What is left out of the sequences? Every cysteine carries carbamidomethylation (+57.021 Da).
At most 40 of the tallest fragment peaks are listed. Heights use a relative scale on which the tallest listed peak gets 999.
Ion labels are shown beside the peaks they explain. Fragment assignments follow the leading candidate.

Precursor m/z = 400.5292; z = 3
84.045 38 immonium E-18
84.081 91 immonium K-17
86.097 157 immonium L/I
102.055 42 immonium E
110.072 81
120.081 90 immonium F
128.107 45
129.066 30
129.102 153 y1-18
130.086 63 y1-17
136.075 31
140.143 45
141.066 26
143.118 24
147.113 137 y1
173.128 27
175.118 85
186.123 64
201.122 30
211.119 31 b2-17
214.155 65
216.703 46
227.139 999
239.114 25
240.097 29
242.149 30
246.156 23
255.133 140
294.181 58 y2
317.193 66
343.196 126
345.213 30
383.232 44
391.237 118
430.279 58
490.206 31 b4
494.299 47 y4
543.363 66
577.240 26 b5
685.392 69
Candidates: {"ARM[+15.9949]DSESLFK": "99%"}
Calculated monoisotopic mass: 1198.5652 Da
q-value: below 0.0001
Protein match: Mannose-1-phosphate guanylyltransferase regulatory subunit alpha (Gmppa, Q922H4)
Residues: 367-376
Species: Mus musculus
Neutral mass: 1198.566 Da

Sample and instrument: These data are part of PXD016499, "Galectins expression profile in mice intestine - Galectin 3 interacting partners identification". organism=Mus musculus. The sample: strain: C57BL/6; material: jejunum enterocytes. Digest: trypsin. The experiment used HCD for fragmentation.